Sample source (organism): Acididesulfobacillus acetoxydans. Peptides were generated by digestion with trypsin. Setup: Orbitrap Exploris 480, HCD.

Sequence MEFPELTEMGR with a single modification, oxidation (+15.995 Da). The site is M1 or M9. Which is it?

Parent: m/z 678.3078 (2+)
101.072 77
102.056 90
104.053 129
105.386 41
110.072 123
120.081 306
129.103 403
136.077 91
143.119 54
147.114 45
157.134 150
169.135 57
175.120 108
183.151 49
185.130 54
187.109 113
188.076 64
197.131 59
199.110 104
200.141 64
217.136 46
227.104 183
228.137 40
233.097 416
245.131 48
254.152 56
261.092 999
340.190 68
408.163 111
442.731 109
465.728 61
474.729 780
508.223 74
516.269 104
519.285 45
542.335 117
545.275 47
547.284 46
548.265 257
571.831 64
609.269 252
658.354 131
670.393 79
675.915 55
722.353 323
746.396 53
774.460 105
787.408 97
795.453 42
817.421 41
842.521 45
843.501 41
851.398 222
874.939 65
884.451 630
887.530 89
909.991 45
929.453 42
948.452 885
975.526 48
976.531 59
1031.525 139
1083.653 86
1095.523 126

The site is M9, and the peptide is written MEFPELTEM[Oxidation]GR. On the basis of b2 at 261.092, y8(2+) at 474.729 and y8 at 948.452, the site that fits is M9, not M1.

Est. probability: 0.99
Fragment assignments: 261.092 (b2), 948.452 (y8), 474.729 (y8(2+)), 884.451 (y8-CH4SO), 233.097 (a2), 722.353 (y6), 120.081 (imm F), 548.265 (y9(2+)), 609.269 (y5), 851.398 (y7), 227.104 (PE internal), 1031.525 (y9-CH4SO), 658.354 (y6-CH4SO), 104.053 (imm M), 1095.523 (y9), 408.163 (b3), 442.731 (y8-CH4SO(2+)), 175.120 (y1), 516.269 (y9-CH4SO(2+)), 199.110 (PE-CO internal), 102.056 (imm E), 508.223 (y4), 340.190 (PEL internal), 465.728 (y8-H2O(2+)), 245.131 (FP internal), 545.275 (y5-CH4SO), 217.136 (FP-CO internal)